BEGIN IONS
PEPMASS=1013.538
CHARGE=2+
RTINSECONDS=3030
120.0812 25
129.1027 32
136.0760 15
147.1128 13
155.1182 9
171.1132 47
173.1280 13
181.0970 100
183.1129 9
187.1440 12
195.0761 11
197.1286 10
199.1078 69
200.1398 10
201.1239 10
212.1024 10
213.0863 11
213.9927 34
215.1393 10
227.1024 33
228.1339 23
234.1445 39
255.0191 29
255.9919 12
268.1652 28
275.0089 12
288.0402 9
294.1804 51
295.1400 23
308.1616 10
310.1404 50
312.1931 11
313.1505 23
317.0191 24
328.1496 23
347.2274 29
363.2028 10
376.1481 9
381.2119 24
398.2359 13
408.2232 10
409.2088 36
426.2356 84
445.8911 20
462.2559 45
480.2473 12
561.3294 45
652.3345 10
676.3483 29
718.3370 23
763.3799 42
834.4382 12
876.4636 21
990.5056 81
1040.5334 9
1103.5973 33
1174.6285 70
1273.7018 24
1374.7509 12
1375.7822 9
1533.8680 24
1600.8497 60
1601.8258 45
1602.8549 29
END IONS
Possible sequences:
- PTLNPETVAINLSDVDLSK | 99%
Elemental formula: C88H148N22O32 | Protein's organism: Homo sapiens | Measured neutral mass: 2025.061 Da
Peak assignments: 147.11 [y1+], 234.14 [y2+], 347.23 [y3+], 462.26 [y4+], 561.33 [y5+], 676.35 [y6+], 763.38 [y7+], 876.46 [y8+], 990.51 [y9+], 1103.60 [y10+], 1174.63 [y11+], 1273.70 [y12+], 1374.75 [y13+], 1600.85 [y15+], 199.11 [b2+], 312.19 [b3+], 426.24 [b4+], 652.33 [b6+], 129.10 [y1-H2O+], 181.10 [b2-H2O+], 294.18 [b3-H2O+], 408.22 [b4-H2O+], 409.21 [b4-NH3+], 834.44 [b8-H2O+], 171.11 [a2+], 173.13 [int TV-CO], 183.11 [int TV-H2O], 187.14 [int TL-CO], 197.13 [int TL-H2O], 200.14 [int LN-CO], 201.12 [int TV], 212.10 [int NP], 215.14 [int TL], 227.10 [int PE], 228.13 [int LN], 310.14 [int PET-H2O], 328.15 [int PET]

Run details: The sample analysed here came from Homo sapiens. Fragmentation used: HCD.